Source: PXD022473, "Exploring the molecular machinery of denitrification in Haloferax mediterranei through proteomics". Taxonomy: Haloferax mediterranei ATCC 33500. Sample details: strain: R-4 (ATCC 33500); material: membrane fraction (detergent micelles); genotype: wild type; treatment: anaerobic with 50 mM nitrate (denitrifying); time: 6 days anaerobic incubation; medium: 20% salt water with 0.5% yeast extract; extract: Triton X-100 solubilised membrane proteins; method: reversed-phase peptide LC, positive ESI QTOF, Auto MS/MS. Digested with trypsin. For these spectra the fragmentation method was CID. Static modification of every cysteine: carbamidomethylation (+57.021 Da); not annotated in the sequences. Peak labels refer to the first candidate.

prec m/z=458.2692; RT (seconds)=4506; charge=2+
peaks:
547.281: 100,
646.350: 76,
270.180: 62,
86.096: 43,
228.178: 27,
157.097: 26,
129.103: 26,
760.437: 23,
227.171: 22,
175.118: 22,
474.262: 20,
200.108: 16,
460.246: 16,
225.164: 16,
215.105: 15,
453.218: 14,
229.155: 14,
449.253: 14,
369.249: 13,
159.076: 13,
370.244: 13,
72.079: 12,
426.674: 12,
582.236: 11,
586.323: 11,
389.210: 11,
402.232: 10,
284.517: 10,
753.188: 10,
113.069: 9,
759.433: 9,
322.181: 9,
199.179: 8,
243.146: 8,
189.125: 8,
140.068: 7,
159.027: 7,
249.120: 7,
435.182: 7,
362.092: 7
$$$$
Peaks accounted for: 175.118: y1; 389.210: y3; 460.246: y4; 547.281: y5; 646.350: y6; 759.433: y7; 157.097: b1; 270.180: b2; 369.249: b3; 129.103: a1; 159.076: internal SA; 72.079: Imm-V; 86.096: Imm-L/I
Sequence: [+43.0058]-LLVSAVDR
How sure: 90%
Modified residues: carbamylation on the N-terminus | Molecular formula: C39H70N12O13 | Precursor mass error: +5.8 ppm | Cleavages seen: 6 of 7 | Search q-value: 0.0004